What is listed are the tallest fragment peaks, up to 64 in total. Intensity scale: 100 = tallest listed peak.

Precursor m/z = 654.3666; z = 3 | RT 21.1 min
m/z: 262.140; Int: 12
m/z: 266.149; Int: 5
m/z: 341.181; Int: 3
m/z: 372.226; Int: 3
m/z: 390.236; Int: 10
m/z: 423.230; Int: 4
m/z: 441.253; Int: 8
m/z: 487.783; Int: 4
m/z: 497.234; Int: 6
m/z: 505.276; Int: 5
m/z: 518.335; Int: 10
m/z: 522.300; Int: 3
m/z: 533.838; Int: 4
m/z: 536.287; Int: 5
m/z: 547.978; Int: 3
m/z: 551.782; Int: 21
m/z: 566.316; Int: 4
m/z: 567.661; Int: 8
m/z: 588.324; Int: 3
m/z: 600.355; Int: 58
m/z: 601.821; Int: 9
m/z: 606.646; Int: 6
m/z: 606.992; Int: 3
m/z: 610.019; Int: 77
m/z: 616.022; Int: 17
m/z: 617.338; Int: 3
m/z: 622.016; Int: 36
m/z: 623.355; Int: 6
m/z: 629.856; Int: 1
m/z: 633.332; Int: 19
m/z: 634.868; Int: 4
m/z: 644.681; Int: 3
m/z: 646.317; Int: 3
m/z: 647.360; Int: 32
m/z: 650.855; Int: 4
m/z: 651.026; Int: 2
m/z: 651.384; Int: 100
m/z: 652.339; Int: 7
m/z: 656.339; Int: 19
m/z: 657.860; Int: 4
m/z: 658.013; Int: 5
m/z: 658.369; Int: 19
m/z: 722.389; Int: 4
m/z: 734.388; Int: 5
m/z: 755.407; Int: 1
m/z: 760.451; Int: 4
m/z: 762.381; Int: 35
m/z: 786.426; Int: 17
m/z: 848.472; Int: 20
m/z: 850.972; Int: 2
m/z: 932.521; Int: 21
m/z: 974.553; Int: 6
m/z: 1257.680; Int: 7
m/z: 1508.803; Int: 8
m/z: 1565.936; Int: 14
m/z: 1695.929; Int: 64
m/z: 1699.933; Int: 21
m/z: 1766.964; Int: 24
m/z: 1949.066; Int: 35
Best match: PPAPAAQEPKDVLEKKKD
Assignment confidence: high
Modified residues: none
Theoretical neutral mass: 1960.0629 Da
Error: +7.7 ppm
Share of listed intensity explained: 54%
Bond coverage: 13 of 17
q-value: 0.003
Species: Camelus dromedarius
Observed mass: 1960.078 Da
Order not fixed by the main ion series: P4-A6, P9-K10, K17-D18
Explained peaks:
262.140	y2
266.149	b3
341.181	int(PKD)
372.226	y3-H2O
390.236	y3
487.783	y8²⁺
497.234	int(PAAQE)
505.276	b6
518.335	y4
536.287	int(PAPAAQ)
551.782	b11²⁺
600.355	y10²⁺
622.016	y17³⁺
633.332	b7
647.360	y5
657.860	b13²⁺
722.389	b14²⁺
734.388	a8
755.407	y13-H2O²⁺
760.451	y6
762.381	b8
786.426	b15²⁺
848.472	y15²⁺
932.521	y17²⁺
974.553	y8
1695.929	y15
1699.933	b16
1766.964	y16

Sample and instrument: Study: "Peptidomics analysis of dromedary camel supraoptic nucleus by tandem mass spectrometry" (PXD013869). Sampled organism(s): Camelus dromedarius. Experimental condition: run type: fraction series; material: supraoptic nucleus; setting: summer; extract: aqueous 2,5-dihydroxybenzoic acid extract, C18 HPLC fraction. Digestion protocol: none (no protease). Instrument for these spectra: impact HD.